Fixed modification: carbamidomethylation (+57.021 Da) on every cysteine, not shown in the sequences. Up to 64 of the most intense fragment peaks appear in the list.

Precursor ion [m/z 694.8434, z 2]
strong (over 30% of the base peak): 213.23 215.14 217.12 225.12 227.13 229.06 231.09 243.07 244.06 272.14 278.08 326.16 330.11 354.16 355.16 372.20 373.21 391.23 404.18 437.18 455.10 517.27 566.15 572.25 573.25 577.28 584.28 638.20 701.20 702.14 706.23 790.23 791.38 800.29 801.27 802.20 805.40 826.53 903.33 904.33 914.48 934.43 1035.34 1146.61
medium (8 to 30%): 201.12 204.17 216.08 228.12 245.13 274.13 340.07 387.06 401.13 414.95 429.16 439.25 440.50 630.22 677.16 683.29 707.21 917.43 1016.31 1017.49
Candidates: {"(pyro)-QELTEVEWLMK": 0.99}
Modified residues: cyclisation to pyroglutamate on the N-terminus
Elemental formula: C63H97N13O20S
Calculated monoisotopic mass: 1387.6694 Da
Precursor error: +2.1 ppm
Bonds covered: 7 of 10
Protein match: Uncharacterized protein YjcS (yjcS, O31641)
Position in protein: 90-100
Protein's organism: Bacillus subtilis
Neutral mass: 1387.672 Da
Residues whose order the peaks leave open: Q1-L3, M10-K11
Peak annotations: 278.08 is y2; 326.16 is a3; 354.16 is b3; 391.23 is y3; 437.18 is b4-H2O; 455.10 is b4; 577.28 is y4; 584.28 is b5; 683.29 is b6; 706.23 is y5; 707.21 is y5 M+1; 805.40 is y6; 917.43 is y7-NH3; 934.43 is y7; 1017.49 is y8-H2O; 1035.34 is y8

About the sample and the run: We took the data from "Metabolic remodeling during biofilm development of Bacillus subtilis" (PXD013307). Organism: Bacillus subtilis subsp. subtilis NCIB 3610 = ATCC 6051 = DSM 10. Proteolysis: trypsin. For these spectra the fragmentation method was HCD. Fragment masses are of low resolution, good to about 0.5 m/z.